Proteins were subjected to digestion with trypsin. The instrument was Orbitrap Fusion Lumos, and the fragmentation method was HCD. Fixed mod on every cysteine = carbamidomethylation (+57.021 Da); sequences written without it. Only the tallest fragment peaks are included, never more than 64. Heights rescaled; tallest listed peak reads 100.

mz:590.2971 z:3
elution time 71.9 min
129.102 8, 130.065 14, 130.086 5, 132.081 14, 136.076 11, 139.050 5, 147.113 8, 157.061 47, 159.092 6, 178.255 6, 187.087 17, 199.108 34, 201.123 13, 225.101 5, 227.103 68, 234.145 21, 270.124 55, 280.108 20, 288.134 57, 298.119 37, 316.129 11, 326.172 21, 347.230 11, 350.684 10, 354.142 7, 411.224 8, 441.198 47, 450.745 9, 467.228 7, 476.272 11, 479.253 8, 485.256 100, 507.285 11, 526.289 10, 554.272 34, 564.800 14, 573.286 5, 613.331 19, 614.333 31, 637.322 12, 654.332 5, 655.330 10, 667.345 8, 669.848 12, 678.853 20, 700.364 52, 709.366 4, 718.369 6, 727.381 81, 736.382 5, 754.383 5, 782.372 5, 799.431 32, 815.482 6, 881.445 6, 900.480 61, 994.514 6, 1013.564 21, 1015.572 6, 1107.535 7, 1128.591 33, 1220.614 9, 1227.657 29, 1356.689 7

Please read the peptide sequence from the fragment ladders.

The uncharged mass of the precursor at m/z 590.2971 (3+) is 1767.869 Da.

The y ions, taken from the C-terminus, build up from water plus a proton (19.018):
y1 147.113: +128.095 = K
y2 234.145: +87.032 = S
y3 347.230: +113.085 = L/I
y4 476.272: +129.042 = E
y5 613.331: +137.059 = H
y6 700.364: +87.033 = S
y7 799.431: +99.067 = V
y8 900.480: +101.049 = T
y9 1013.564: +113.084 = L/I
y10 1128.591: +115.027 = D
y11 1227.657: +99.066 = V
MH+ - last y ion: 541.22 = a gap, left open

Combined: [541.22 Da]VDLTVSHELSK. These steps give only the mass of each gap. L stands for leucine or isoleucine, which have the same mass.

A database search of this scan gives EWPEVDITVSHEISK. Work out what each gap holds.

541.22 Da is EWPE, whose residues add up to 541.217.
Its calculated mass is 1767.868 Da, and the precursor gives 1767.869.

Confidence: 99%
Explained peaks: y1 +K = 147.11 | y2 +S = 234.15 | y3 +I = 347.23 | y4 +E = 476.27 | y5 +H = 613.33 | y6 +S = 700.36 | y6(2+) = 350.68 | y7 +V = 799.43 | y8 +T = 900.48 | y8(2+) = 450.75 | y9 +I = 1013.56 | y9(2+) = 507.29 | y10 +D = 1128.59 | y10(2+) = 564.80 | y11 +V = 1227.66 | y11(2+) = 614.33 | y12(2+) +E = 678.85 | y13(2+) +P = 727.38 | y13(3+) = 485.26 | b2 +EW = 316.13 | y1-H2O = 129.10 | y1-NH3 = 130.09 | y12-H2O(2+) = 669.85 | y13-H2O(2+) = 718.37 | b2-H2O = 298.12 | a2 = 288.13 | PE-CO internal = 199.11 | TV internal = 201.12 | SH internal = 225.10 | PE internal = 227.10 | PEV internal = 326.17 | SHE internal = 354.14 | PEVD internal = 441.20 | SHEI internal = 467.23 | PEVDIT internal = 655.33 | immonium W = 159.09